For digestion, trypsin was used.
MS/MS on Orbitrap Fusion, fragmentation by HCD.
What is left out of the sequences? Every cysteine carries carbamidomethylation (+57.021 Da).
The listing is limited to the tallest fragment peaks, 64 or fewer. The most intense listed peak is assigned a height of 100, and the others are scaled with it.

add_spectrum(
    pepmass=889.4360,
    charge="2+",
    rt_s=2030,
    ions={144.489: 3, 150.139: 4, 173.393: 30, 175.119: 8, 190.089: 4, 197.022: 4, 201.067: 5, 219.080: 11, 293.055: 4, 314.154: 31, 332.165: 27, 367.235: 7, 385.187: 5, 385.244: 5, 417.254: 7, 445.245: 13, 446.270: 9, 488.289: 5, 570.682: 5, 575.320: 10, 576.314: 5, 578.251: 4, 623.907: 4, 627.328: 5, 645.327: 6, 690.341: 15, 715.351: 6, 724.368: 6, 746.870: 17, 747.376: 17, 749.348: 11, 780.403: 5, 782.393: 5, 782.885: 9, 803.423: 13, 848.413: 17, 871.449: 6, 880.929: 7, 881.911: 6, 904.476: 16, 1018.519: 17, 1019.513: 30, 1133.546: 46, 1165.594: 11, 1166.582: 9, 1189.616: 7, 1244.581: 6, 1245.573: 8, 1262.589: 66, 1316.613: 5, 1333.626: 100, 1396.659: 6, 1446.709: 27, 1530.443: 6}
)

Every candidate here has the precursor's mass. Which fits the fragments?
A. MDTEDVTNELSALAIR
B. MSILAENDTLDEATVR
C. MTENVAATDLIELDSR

Choose B, MSILAENDTLDEATVR.

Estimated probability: 0.99
Peak identities:
y12: 1333.626
y11: 1262.589
y10: 1133.546
b3-H2O: 314.154
y9: 1019.513
y13: 1446.709
b3: 332.165
y8: 904.476
y6: 690.341
y7: 803.423
b4: 445.245
b2: 219.080
y5: 575.320
y4: 446.270
y1: 175.119
y11-NH3: 1245.573
a4: 417.254
precursor-NH3++: 880.929
y11-H2O: 1244.581
b6: 645.327
y13-NH3++: 715.351
y14++: 780.403
y12-NH3: 1316.613
int SILA: 385.244
b2-H2O: 201.067